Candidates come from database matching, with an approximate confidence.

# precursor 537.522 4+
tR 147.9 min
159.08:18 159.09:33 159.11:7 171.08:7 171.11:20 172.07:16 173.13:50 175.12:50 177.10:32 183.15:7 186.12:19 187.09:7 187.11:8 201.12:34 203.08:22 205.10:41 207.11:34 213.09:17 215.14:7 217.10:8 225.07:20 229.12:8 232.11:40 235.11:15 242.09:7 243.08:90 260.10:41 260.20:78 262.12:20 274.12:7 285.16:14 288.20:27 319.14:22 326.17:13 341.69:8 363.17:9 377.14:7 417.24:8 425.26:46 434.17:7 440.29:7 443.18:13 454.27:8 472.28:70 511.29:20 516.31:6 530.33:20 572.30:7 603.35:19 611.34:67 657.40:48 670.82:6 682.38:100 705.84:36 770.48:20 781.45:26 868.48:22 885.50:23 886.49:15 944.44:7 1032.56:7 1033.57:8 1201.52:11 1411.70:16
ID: FGGTSGTKPTEDTSVAWHLR, confident, 99%
Modified residues: none; Monoisotopic mass: 2146.0443 Da; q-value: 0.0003; Source protein: Ascorbate peroxidase (ApxS, B8C590); Observed mass: 2146.059 Da; Stretches of unproven order: F1-G2, S5-K8, P9-T13
Fragment annotation: y1 = 175.12, y2 = 288.20, y3 = 425.26, y4 = 611.34, y5 = 682.38, y5 2+ = 341.69, y6 = 781.45, y7 = 868.48, y12 = 1411.70, b2 = 205.10, b3 = 262.12, b4 = 363.17, b2-H2O = 187.09, a2 = 177.10, internal PTED = 443.18, imm(W) = 159.09

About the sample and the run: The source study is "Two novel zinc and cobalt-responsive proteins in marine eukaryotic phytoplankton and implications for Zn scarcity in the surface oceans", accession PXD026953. Peptides were generated by digestion with trypsin. Instrument: Q Exactive.